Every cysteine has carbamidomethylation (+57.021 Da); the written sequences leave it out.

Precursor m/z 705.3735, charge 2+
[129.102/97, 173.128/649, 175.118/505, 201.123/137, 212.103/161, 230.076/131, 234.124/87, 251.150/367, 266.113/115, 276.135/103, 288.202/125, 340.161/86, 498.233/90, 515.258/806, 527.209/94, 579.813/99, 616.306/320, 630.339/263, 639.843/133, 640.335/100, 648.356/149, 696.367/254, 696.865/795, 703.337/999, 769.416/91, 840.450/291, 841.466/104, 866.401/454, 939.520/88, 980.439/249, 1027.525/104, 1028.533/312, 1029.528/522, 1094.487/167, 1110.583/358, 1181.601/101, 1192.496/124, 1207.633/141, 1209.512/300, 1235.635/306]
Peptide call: NPAGNVARPMVQR
Confidence in the match: good
Mods: none
Calculated monoisotopic mass: 1408.7358 Da
Precursor error: -2.3 ppm
Backbone bonds with an ion: 5 of 12
Ion assignments: {"175.118": "y(1)", "212.103": "b(2)", "266.113": "b(3)-NH3", "340.161": "b(4)", "630.339": "y(5)", "639.843": "y(12)-NH3^2+", "648.356": "y(12)^2+", "696.367": "parent-H2O^2+", "696.865": "parent-NH3^2+", "769.416": "y(6)-NH3", "840.450": "y(7)-NH3", "939.520": "y(8)-NH3", "1110.583": "y(10)-NH3", "1181.601": "y(11)-NH3", "1207.633": "a(12)", "1235.635": "b(12)"}
Probably co-isolated: SLDNNYSTPNER (2+, m/z 705.32): b(2) 201.123, y(4) 515.258, y(5) 616.306, y(6) 703.337, y(7) 866.401, y(8) 980.439, y(9) 1094.487, y(10) 1209.512

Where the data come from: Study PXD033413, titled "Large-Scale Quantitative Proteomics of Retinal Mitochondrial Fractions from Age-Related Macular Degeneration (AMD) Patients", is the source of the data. Species: Homo sapiens. Digestion of the proteins employed trypsin. These spectra were measured on Orbitrap Fusion Lumos.